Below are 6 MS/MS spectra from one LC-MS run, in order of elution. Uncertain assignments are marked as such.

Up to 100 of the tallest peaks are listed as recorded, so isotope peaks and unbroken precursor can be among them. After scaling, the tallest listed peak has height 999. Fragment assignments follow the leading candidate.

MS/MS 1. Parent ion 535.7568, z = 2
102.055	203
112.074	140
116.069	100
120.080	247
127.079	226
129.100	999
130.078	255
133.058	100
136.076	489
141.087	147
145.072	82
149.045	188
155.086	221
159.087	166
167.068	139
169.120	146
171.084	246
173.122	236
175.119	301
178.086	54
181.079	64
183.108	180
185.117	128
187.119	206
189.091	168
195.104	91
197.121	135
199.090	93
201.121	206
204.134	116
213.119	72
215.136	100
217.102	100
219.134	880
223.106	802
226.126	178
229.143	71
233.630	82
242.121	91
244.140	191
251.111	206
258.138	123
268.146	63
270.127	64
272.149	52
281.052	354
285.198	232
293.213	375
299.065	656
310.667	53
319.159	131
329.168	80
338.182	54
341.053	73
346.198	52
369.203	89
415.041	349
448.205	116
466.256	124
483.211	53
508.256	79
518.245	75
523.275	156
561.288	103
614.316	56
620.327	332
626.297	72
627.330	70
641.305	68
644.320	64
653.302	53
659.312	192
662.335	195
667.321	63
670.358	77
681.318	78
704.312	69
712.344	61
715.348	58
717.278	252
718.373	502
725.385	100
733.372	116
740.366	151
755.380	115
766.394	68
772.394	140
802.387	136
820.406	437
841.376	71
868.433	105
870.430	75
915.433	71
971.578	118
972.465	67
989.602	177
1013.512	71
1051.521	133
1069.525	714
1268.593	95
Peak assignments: 204.134 [y2] | 319.159 [y3] | 448.205 [y4] | 561.288 [y5] | 662.335 [y6] | 733.372 [y7] | 820.406 [y8] | 644.320 [y6-18] | 802.387 [y8-18] | 223.106 [a2] | 102.055 [Imm-E] | 136.076 [Imm-Y]
Peptide: SYSATIEDGK (confidence 95%)
Molecular formula: C45H71N11O19 | Share of listed intensity explained: 17% | Backbone bonds with an ion: 7 of 9 | Residues whose order the peaks leave open: S1-Y2, G9-K10

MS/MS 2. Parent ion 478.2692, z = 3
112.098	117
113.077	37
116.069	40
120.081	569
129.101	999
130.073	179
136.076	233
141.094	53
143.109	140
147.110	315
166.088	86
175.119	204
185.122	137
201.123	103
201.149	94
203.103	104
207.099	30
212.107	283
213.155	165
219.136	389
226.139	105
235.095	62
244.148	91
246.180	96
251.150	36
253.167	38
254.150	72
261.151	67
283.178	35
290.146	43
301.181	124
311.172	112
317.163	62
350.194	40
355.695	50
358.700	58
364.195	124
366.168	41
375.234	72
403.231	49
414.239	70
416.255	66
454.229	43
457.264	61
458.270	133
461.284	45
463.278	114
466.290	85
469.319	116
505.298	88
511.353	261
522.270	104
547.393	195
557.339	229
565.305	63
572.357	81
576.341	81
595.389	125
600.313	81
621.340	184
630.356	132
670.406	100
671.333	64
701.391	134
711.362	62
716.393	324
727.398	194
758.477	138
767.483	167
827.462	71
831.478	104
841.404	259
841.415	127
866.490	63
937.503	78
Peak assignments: 175.119 [y1] | 201.123 [b2] | 600.313 [b6] | 350.194 [b7^2] | 827.462 [b8] | 414.239 [b8^2] | 522.270 [b10^2] | 130.073 [y2-17^2] | 458.270 [y4-18] | 716.393 [y6-17] | 358.700 [y6-17^2]
Peptide: VTGEGRVKESITR isolated at M+1 (confidence 35%); else none of these (confidence 65%)

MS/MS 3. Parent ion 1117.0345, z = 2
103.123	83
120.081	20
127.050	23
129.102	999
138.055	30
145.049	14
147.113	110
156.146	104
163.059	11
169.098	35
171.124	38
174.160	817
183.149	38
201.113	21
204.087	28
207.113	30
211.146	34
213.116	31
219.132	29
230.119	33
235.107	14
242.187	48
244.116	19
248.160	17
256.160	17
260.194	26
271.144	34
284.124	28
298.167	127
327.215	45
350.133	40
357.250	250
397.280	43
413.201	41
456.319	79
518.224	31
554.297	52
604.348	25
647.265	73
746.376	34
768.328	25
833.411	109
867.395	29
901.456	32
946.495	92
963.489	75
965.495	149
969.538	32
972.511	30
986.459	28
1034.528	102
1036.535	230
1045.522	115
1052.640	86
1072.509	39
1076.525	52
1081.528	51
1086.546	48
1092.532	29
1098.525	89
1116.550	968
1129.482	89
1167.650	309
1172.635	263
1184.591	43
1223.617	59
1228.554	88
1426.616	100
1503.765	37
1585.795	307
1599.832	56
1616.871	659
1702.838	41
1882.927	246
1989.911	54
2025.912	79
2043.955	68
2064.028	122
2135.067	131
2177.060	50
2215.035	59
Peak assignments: 147.113 [y1] | 260.194 [y2] | 357.250 [y3] | 456.319 [y4] | 1223.617 [y11] | 1072.509 [y19^2] | 235.107 [b2] | 350.133 [b3] | 518.224 [b5] | 647.265 [b6] | 129.102 [y1-18] | 242.187 [y2-18] | 207.113 [a2] | 120.081 [Imm-F]
Peptide: SFDPAEPTYHDETVADVPLK isolated at M+2 (confidence 90%)
Molecular formula: C100H147N23O35 | Share of listed intensity explained: 21% | Backbone bonds with an ion: 10 of 19 | Residues whose order the peaks leave open: P4-A5, P7-Y9, H10-D16

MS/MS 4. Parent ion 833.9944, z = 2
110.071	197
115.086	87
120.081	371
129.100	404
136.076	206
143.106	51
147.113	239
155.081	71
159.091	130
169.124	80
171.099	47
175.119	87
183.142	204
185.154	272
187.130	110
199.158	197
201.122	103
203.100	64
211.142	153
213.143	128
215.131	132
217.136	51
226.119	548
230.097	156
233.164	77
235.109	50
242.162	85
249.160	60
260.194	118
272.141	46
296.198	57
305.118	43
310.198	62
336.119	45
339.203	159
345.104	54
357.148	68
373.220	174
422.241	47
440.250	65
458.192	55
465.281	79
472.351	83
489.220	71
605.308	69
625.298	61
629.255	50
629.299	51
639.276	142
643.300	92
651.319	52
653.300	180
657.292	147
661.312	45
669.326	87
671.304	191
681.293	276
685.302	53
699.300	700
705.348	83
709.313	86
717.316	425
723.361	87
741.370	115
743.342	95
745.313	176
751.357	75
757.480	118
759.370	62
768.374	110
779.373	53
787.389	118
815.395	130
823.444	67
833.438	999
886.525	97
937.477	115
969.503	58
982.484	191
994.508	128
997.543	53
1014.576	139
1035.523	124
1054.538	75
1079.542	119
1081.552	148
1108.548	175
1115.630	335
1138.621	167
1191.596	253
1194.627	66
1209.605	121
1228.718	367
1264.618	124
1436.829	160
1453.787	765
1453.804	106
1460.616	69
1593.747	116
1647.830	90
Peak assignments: 147.113 [y1] | 260.194 [y2] | 472.351 [y4] | 757.480 [y7] | 886.525 [y8] | 1014.576 [y9] | 1115.630 [y10] | 1228.718 [y11] | 1453.804 [y13] | 1194.627 [b11] | 997.543 [y9-17]
Peptide: IVPQLTQEAVDVIIK isolated at M+1 (confidence 90%)
Molecular formula: C76H132N18O23 | Share of listed intensity explained: 12% | Backbone bonds with an ion: 9 of 14 | Residues whose order the peaks leave open: I1-V2, P3-Q4, A9-D11, V12-I13

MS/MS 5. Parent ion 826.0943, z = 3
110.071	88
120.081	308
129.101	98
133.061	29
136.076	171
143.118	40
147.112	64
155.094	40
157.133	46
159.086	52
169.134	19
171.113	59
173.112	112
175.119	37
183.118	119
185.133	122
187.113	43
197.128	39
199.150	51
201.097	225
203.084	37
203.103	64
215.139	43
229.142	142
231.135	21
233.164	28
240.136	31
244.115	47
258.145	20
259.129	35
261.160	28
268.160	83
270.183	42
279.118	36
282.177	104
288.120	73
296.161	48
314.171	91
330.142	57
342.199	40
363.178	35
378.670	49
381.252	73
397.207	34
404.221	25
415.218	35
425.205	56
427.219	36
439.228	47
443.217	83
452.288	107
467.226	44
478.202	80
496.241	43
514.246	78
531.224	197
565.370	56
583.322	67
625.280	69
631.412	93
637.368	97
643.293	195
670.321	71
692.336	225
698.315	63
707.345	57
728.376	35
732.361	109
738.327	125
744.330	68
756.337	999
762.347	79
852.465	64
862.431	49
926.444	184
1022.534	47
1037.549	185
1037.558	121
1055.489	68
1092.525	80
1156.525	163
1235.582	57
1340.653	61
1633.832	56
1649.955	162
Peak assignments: 531.224 [y4] | 330.142 [y5^2] | 756.337 [y6] | 378.670 [y6^2] | 926.444 [y8] | 1055.489 [y9] | 1156.525 [y10] | 1340.653 [y12] | 314.171 [b3] | 443.217 [b4] | 514.246 [b5] | 643.293 [b6] | 1037.549 [b10] | 215.139 [y2-64] | 467.226 [y4-64] | 692.336 [y6-64] | 738.327 [y6-18] | 1092.525 [y10-64] | 296.161 [b3-18] | 425.205 [b4-18] | 496.241 [b5-18] | 625.280 [b6-18] | 415.218 [a4] | 288.120 [int TEG] | 363.178 [int PQH] | 381.252 [int PLAV] | 397.207 [int EGIP] | 452.288 [int PLAVA] | 478.202 [int PQHD] | 565.370 [int PLAVAI] | 110.071 [Imm-H]
Peptide: EAIEAEIPLAVAITEGIPQHDM[Oxidation]L (confidence 98%)
Molecular formula: C109H178N26O37S | Share of listed intensity explained: 49% | Backbone bonds with an ion: 12 of 22 | Residues whose order the peaks leave open: E1-I3, I7-A10, A12-I13, G16-I17, H20-L23

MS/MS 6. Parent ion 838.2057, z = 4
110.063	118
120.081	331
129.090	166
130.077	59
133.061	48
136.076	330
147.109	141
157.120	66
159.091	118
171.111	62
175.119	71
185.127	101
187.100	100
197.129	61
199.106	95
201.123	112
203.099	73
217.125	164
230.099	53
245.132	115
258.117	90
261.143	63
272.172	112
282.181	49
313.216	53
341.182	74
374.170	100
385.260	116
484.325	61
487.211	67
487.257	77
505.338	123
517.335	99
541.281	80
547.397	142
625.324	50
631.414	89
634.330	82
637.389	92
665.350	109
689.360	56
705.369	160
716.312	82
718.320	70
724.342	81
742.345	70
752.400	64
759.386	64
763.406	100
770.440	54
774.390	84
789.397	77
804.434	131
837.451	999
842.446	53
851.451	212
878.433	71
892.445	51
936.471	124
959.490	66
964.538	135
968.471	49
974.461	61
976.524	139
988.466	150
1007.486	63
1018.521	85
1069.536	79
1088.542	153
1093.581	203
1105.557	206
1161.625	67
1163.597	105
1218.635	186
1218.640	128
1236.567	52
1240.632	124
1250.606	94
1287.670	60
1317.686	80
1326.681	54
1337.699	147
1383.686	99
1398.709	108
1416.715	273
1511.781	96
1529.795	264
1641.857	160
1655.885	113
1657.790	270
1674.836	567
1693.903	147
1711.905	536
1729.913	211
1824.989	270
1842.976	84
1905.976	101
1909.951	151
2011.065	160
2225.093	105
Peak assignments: 665.350 [y5] | 851.451 [y7] | 964.538 [y8] | 1093.581 [y9] | 1240.632 [y10] | 1337.699 [y11] | 1287.670 [b11] | 1416.715 [b12] | 1529.795 [b13] | 1729.913 [b15] | 1842.976 [b16] | 2011.065 [b18] | 752.400 [b20^3] | 1398.709 [b12-18] | 1511.781 [b13-18] | 1711.905 [b15-18] | 1824.989 [b16-18] | 282.181 [int LPA] | 374.170 [int PFE] | 487.257 [int PFEL] | 120.081 [Imm-F]
Peptide: EQTSIHLVELHELLSLPAPFELSVFELEK isolated at M+2 (confidence 90%)
Molecular formula: C155H243N35O47 | Share of listed intensity explained: 28% | Backbone bonds with an ion: 11 of 28 | Residues whose order the peaks leave open: E1-H11, L14-S15, P17-A18, S23-V24, F25-K29

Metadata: The proteins underwent trypsin digestion.